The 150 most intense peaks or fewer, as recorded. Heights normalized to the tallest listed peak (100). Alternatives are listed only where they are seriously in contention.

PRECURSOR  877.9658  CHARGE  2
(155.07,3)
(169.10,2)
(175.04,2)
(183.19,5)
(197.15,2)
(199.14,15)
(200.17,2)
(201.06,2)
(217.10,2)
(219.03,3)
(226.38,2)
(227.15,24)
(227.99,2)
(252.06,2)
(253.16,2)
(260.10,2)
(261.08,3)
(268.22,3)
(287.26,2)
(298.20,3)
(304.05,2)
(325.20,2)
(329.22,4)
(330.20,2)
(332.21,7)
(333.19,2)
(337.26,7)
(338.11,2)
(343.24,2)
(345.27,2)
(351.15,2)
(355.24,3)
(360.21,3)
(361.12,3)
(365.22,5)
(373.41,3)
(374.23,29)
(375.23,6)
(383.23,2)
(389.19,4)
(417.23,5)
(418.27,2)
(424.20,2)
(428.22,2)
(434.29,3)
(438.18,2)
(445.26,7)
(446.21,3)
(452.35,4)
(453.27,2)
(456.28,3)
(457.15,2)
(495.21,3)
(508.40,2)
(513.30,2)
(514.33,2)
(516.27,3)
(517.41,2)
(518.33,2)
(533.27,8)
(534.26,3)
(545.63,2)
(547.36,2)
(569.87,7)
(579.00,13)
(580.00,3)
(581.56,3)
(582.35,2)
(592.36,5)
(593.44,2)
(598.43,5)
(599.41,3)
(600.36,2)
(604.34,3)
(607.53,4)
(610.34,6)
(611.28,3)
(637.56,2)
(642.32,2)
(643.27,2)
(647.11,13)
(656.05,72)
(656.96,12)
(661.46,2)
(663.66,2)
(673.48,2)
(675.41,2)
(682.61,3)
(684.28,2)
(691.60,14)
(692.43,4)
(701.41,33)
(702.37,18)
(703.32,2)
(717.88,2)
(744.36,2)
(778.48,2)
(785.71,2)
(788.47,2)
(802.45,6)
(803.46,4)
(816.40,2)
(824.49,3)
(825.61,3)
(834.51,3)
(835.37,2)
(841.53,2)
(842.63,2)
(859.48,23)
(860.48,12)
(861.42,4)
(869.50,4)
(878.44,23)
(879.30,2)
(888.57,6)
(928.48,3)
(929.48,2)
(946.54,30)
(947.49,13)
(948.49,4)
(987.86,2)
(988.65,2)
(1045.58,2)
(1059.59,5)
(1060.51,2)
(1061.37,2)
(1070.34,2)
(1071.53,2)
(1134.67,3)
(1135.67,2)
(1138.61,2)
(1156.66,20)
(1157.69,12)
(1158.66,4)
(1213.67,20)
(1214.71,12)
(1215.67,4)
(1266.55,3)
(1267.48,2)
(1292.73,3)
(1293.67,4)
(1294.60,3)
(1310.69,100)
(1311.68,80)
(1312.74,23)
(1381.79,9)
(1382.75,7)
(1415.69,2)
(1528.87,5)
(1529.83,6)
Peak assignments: y5 (533.27); y6 +A (604.34); y7 +P (701.41); y8 +T (802.45); y9 +G (859.48); y10 +S (946.54); y11 +L (1059.59); y12 +P (1156.66); y12^2 (579.00); y13 +G (1213.67); y14 +P (1310.69); y14^2 (656.05); y15 +A (1381.79); y15^2 (691.60); y16 +F (1528.87); b2 +LI (227.15); b3 +F (374.23); b4 +A (445.26); y5-NH3 (516.27); y10-H2O (928.48); y14-H2O (1292.73); y14-NH3 (1293.67); y14-H2O^2 (647.11); a2 (199.14); a5 (514.33); b3 M+1 (375.23); b4 M+1 (446.21); y5 M+1 (534.26); y7 M+1 (702.37); y8 M+1 (803.46); y9 M+1 (860.48); y10 M+1 (947.49); y11 M+1 (1060.51); y12 M+1 (1157.69); y13 M+1 (1214.71); y14-NH3 M+1 (1294.60); y14 M+1 (1311.68); y15 M+1 (1382.75)
Hits:
  LIFAPGPLSGTPAPCASR (prob. 0.99)
Modified residues: none
Theoretical neutral mass: 1753.9185 Da
Mass error: -0.8 ppm
Backbone bonds with an ion: 12 of 17

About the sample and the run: Conditions of this sample: organism: enrichment culture (Acetobacterium wieringae and Comamonas sp.); material: cells; medium: H2/bicarbonate minimal medium; treatment: isoprene; time: 10 days. The protease here was trypsin. MS instrument: Orbitrap Fusion Lumos | fragmentation: HCD. Fragment masses are of low resolution, good to about 0.5 m/z.